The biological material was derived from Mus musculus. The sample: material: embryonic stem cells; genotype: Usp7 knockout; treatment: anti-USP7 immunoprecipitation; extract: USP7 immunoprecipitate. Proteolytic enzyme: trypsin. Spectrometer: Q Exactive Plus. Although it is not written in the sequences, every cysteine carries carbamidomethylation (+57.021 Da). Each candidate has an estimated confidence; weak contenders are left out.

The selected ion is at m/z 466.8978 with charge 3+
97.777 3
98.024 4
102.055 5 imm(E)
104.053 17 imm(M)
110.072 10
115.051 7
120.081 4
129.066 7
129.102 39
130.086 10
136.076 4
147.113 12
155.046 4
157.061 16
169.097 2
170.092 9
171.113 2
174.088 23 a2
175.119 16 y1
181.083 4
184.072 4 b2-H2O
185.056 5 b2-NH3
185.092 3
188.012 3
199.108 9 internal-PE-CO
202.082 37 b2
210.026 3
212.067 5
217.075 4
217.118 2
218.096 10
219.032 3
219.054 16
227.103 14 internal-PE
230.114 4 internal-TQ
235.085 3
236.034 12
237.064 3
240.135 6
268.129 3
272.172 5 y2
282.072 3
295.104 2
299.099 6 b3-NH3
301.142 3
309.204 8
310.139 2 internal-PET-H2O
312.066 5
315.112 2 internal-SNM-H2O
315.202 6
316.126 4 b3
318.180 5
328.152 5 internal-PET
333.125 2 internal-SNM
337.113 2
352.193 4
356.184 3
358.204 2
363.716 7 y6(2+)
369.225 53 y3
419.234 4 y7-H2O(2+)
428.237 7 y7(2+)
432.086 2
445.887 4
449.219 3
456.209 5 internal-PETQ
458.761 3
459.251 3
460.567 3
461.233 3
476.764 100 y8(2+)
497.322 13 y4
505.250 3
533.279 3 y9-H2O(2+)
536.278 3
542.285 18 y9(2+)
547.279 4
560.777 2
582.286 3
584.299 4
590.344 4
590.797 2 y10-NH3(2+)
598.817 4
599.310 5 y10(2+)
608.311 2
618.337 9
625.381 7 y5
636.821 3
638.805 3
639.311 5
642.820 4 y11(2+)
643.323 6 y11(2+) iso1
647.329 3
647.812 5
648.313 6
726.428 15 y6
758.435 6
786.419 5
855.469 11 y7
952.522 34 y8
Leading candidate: NSNMPETQKPPR
Estimated confidence: 99%
Elemental formula: C57H95N19O20S; Monoisotopic mass: 1397.6721 Da; Precursor error: -0.4 ppm; Matched intensity: 56%; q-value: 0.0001